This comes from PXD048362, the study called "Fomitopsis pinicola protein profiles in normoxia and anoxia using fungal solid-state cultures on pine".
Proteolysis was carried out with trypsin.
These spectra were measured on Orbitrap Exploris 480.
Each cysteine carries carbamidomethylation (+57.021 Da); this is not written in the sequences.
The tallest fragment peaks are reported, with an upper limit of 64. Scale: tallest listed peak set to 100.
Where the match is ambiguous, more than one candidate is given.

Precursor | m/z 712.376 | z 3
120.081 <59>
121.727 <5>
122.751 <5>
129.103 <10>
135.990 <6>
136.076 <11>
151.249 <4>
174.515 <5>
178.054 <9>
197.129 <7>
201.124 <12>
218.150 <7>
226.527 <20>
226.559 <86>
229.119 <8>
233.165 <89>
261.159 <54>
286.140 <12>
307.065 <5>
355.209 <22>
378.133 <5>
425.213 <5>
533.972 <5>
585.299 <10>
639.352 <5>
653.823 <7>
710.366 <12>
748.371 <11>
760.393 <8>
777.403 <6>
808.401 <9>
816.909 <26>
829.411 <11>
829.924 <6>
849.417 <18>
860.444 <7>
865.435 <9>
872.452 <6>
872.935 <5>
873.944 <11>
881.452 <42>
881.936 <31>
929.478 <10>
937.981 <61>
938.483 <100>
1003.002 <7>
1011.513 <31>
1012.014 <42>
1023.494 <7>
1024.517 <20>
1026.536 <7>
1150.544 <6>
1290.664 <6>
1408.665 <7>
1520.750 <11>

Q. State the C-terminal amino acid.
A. K = lysine.

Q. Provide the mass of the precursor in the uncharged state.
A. Multiplying (m/z − 1.00728) by 3 gives a neutral mass of 2134.106 Da.

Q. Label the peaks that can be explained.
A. 218.15 y2 +AK, 355.21 y3 +H, 585.30 y5 +TE, 748.37 y6 +Y, 849.42 y7 +T, 425.21 y7 2+, 1150.54 y10 +DSV, 653.82 y11 2+ +R, 710.37 y12 2+ +I, 816.91 y14 2+ +NV, 881.45 y15 2+ +E, 937.98 y16 2+ +L, 1011.51 y17 2+ +F, 261.16 b2 +IF, 129.10 y1-H2O, 201.12 y2-NH3, 808.40 y14-NH3 2+, 872.45 y15-H2O 2+, 872.94 y15-NH3 2+, 929.48 y16-NH3 2+, 1003.00 y17-NH3 2+, 233.17 a2, 120.08 imm(F), 136.08 imm(Y), 938.48 y16 2+ isotope, 1012.01 y17 2+ isotope

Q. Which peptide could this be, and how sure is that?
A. IFLENVIRDSVTYTEHAK
Estimated probability: 99%